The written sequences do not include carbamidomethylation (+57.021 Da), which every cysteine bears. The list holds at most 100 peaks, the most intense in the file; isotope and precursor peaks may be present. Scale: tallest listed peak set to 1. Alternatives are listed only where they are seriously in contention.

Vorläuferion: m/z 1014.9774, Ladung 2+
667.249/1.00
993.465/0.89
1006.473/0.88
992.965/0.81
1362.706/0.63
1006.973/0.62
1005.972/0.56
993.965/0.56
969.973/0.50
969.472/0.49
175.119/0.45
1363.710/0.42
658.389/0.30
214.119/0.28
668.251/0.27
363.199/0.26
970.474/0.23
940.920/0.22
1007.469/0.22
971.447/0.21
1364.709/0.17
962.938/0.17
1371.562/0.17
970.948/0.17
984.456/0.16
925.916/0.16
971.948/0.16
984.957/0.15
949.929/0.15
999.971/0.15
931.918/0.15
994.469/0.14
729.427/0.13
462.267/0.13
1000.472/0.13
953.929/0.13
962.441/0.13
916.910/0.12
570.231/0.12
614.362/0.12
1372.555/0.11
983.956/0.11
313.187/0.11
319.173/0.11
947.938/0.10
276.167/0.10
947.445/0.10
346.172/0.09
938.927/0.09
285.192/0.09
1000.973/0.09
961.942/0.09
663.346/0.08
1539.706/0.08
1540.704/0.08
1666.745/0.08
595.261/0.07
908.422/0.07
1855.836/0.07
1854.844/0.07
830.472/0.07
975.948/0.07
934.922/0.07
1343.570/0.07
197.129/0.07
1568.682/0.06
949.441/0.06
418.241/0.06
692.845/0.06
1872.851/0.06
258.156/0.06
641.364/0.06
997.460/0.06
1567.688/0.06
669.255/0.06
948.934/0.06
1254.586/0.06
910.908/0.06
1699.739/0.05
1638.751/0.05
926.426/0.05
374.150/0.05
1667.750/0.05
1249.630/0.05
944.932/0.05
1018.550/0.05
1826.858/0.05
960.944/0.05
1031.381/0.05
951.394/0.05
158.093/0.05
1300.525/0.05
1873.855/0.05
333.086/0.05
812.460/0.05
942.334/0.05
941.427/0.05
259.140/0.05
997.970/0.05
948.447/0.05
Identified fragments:
175.119	y1 +R
276.167	y2 +T
363.199	y3 +S
462.267	y4 +V
658.389	y6 +PV
729.427	y7 +A
830.472	y8 +T
1018.550	y10 +ST
1249.630	y12 +CA
1362.706	y13 +L
908.422	y17^2+
214.119	b3 +GGV
313.187	b4 +V
667.249	b7 +CGD(na)
1300.525	b13
1371.562	b14 +A
1567.688	b16 +PV
1666.745	b17 +V
1854.844	b19 +ST
158.093	y1-NH3
258.156	y2-H2O
259.140	y2-NH3
346.172	y3-NH3
641.364	y6-NH3
812.460	y8-H2O
1539.706	y15-NH3
1699.739	y16-NH3
285.192	a4
1343.570	a14
1638.751	a17
1005.972	p-H2O^2+
1006.473	p-NH3^2+
197.129	int(PV)
668.251	b7 iso1
669.255	b7 iso2
1006.973	p-NH3^2+ iso1
1007.469	p-NH3^2+ iso2
1363.710	y13 iso1
1364.709	y13 iso2
1372.555	b14 iso1
1540.704	y15-NH3 iso1
1568.682	b16 iso1
1667.750	b17 iso1
1855.836	b19 iso1
Hits:
#1 GGVVCGDLCASTTAPVVSTR with a sodium ion in place of a proton (+21.982 Da) (unlocalised)	90%
Protein: Keratin, type II cuticular Hb6 (KRT86, O43790)
Location: 433-452
Species: Homo sapiens

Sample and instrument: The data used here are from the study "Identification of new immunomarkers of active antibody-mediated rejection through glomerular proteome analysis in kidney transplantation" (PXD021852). Material from Homo sapiens was analysed. Sample conditions: material: laser-microdissected glomeruli from FFPE kidney allograft biopsy. Proteolysis: trypsin. The peptides were measured on Orbitrap Fusion Lumos.